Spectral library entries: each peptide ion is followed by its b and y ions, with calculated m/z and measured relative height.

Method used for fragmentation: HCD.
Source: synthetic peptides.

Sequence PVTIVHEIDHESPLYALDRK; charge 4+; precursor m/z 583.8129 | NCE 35
-----
147.113|100 y1
152.111|59 y2++
197.128|432 b2
209.624|8 y3++
266.166|71 y4++
298.176|263 b3
301.685|142 y5++
303.214|299 y2
324.197|122 b6++
381.205|77 b10+++
383.216|175 y6++
388.719|86 b7++
411.260|150 b4
418.241|267 y3
424.219|155 b11+++
439.758|33 y7++
443.570|75 y11+++
445.261|33 b8++
453.230|421 b12+++
485.581|375 b13+++
488.285|374 y8++
502.774|49 b9++
510.329|106 b5
523.275|55 b14+++
531.325|570 y4
531.801|118 y9++
571.304|172 b10++
596.322|39 y10++
602.362|1000 y5
608.308|124 y15+++
635.825|224 b11++
641.330|90 y16+++
647.388|48 b6
664.852|115 y11++
677.346|20 b18+++
679.025|31 y17+++
679.341|561 b12++
712.708|209 y18+++
722.365|81 y12++
727.867|151 b13++
729.380|28 b19+++
745.730|56 y19+++
765.425|849 y6
776.430|44 b7
778.907|50 y13++
784.409|233 b14++
843.428|102 y14++
878.509|135 y7
911.958|135 y15++
961.492|102 y16++
975.562|297 y8
1004.541|69 b9
1018.034|20 y17++
1062.594|120 y9
1191.637|22 y10
1357.675|16 b12
-----

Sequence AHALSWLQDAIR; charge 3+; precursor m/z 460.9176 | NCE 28
-----
175.119|130 y1
180.124|4 y3++
209.103|101 b2
237.637|4 y4++
240.632|1 b5++
280.140|125 b3
288.203|54 y2
301.666|42 y5++
333.672|70 b6++
358.208|31 y6++
359.240|265 y3
390.214|26 b7++
393.224|113 b4
451.248|1 y7++
474.267|672 y4
480.257|161 b5
511.756|2 b9++
602.326|1000 y5
666.336|454 b6
715.410|106 y6
779.420|92 b7
901.489|2 y7
907.478|1 b8
988.521|1 y8
1022.505|2 b9
-----

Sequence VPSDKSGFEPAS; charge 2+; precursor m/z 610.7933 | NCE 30
-----
106.050|26 y1
177.087|56 y2
197.128|149 b2
274.140|1000 y3
284.160|18 b3
399.187|38 b4
403.182|36 y4
474.227|88 b9++
522.753|208 b10++
527.282|36 b5
558.272|195 b11++
561.259|820 y11++
607.272|9 y6
614.314|19 b6
671.336|12 b7
694.304|17 y7
818.404|67 b8
822.399|27 y8
937.426|44 y9
947.447|505 b9
1024.458|239 y10
1115.537|11 b11
1121.511|112 y11
-----